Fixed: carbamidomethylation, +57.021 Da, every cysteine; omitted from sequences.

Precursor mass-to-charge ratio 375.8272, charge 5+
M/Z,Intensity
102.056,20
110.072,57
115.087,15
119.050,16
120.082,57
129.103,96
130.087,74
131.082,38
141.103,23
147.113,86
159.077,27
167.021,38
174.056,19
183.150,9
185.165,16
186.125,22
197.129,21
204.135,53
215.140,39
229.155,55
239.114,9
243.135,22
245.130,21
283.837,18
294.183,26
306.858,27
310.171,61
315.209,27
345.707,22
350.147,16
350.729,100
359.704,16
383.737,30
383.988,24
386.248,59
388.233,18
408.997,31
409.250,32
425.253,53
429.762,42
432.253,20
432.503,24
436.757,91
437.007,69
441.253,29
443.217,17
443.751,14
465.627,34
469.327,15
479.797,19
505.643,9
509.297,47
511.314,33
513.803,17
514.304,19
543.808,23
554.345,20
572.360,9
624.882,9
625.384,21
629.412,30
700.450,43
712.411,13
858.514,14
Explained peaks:
y7++: 350.729
y1-H2O: 129.103
y1: 147.113
y1-NH3: 130.087
y8++: 386.248
H immonium: 110.072
y2: 204.135
b7++: 425.253
b9++: 509.297
y7: 700.450
y9++: 429.762
a2: 215.140
internal AS-CO: 131.082
y14+++: 465.627
y15+++: 511.314
y6: 629.412
y6++: 315.209
internal AS: 159.077
b10-H2O++: 543.808
y2-H2O: 186.125
b2: 243.135
internal VP: 197.129
E immonium: 102.056
y11++ 13C: 514.304
b7+++: 283.837
y11++: 513.803
y9: 858.514
internal TH: 239.114
Interpretation: LETHIRVPASAAGRVIGK (0.99)
PTMs: none; Formula: C82H143N27O23; Intensity explained: 54%; From protein: Insulin-like growth factor 2 mRNA-binding protein 1 (IGF2BP1, Q9NZI8); Protein positions: 488-505; Species: Homo sapiens; Neutral mass: 1874.100 Da; Order not fixed by the main ion series: L1-E2, I5-V7, P8-A9, G13-I16

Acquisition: Organism of origin: Homo sapiens. Sample conditions: method: Q Exactive, LC-MS/MS. Proteolysis: trypsin. These are HCD spectra.